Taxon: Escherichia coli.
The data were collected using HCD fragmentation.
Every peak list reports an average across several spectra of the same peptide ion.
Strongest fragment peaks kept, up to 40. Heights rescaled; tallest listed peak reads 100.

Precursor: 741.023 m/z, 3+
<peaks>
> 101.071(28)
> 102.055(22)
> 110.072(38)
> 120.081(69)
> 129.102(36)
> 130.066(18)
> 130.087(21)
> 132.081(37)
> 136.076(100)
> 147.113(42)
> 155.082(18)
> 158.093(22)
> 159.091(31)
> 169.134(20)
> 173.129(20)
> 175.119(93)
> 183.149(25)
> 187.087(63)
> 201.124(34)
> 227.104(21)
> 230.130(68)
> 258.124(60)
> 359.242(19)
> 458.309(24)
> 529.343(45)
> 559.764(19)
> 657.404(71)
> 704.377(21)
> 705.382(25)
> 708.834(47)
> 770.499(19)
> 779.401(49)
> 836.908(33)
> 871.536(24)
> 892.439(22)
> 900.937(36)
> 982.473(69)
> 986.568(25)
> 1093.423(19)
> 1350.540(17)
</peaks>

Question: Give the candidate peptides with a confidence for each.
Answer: AWYQDEGYTVDTIQAVLAR plus a sodium ion in place of a proton (+21.982 Da), site not determined (confident, 99%)

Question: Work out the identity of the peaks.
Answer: 101.071 is imm Q; 136.076 is imm Y; 158.093 is y1-17; 159.091 is imm W; 173.129 is int. TV-28; 175.119 is y1; 201.124 is int. TV; 230.130 is a2; 258.124 is b2; 359.242 is y3; 458.309 is y4; 529.343 is y5; 657.404 is y6; 770.499 is y7; 779.401 is y14(2+); 836.908 is y15(2+); 871.536 is y8; 892.439 is y16-17(2+); 900.937 is y16(2+); 982.473 is y17(2+); 986.568 is y9; 1350.540 is b11

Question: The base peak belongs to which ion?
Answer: The m/z 136.076 peak is imm Y, meaning the immonium ion of tyrosine.

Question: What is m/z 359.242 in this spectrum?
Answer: The peak at m/z 359.242 is y3: the last 3 residues (LAR), charge 1+.